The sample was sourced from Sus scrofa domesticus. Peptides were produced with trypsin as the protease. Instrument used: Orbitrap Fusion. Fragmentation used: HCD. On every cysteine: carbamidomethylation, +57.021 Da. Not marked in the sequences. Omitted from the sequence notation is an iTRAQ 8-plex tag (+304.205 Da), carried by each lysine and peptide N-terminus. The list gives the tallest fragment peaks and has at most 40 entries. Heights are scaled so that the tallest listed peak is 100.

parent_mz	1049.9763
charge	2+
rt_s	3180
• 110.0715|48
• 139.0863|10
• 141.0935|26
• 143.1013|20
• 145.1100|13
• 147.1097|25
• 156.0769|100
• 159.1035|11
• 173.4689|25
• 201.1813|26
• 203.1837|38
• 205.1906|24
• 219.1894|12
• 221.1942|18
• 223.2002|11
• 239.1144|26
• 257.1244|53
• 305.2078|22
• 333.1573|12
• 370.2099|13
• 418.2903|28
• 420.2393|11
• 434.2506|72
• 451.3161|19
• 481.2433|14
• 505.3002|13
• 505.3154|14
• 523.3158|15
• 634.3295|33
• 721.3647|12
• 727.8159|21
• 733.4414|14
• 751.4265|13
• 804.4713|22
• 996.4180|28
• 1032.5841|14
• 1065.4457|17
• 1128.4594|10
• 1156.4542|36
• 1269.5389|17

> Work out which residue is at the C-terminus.
Histidine (H).

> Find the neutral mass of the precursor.
M = (m/z − 1.00728) × 2 = 2097.938 Da.

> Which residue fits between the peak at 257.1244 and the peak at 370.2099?
Taking the difference yields 113.0855, in agreement with leucine or isoleucine (L/I), residue mass 113.0841.

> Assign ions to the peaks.
156.0769 is y1, 257.1244 is y2, 370.2099 is y3, 434.2506 is b1, 505.3002 is b2, 634.3295 is b3, 721.3647 is b4, 996.4180 is b6, 1156.4542 is b7, 1269.5389 is b8, 239.1144 is y2-H2O, 481.2433 is y4-NH3, 1128.4594 is a7, 333.1573 is int(QGF), 110.0715 is imm H

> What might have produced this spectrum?
* EAESCDCLQGFQLTH [confident]